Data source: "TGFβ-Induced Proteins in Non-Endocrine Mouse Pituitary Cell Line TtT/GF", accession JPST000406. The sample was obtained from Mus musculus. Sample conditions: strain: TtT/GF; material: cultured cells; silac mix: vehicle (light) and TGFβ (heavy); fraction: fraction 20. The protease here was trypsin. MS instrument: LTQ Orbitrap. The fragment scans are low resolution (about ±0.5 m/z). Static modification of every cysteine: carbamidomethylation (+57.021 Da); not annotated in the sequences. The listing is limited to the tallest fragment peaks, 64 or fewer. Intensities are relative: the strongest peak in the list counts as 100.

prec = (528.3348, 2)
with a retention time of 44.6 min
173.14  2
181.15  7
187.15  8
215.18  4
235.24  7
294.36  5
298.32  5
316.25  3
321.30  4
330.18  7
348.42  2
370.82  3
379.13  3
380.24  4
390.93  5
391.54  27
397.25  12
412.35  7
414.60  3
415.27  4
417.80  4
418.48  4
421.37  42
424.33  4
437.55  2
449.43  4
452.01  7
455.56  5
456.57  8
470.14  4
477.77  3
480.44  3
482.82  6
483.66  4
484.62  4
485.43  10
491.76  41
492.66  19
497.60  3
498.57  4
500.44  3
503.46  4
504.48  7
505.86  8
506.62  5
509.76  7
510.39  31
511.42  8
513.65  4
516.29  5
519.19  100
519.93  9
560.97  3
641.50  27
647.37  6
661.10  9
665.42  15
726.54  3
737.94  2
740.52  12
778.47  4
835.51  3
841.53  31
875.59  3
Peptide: TLTVLHPLR(+6.02), 0.99
PTMs: a heavy SILAC label on R9 | Chemical formula: C42[13C]6H84N14O12 | Mass error: -4.2 ppm | Bond coverage: 6 of 8 | Precursor neutral mass: 1054.655 Da | Order taken from the database: T1-L2, L5-H6
Labelled peaks: 181.15 y1 | 187.15 a2 | 215.18 b2 | 294.36 y2 | 316.25 b3 | 397.25 b4-H2O | 415.27 b4 | 421.37 y7++ | 510.39 b5-H2O | 519.19 p-H2O++ | 641.50 y5 | 647.37 b6-H2O | 665.42 b6 | 740.52 y6 | 841.53 y7 | 875.59 b8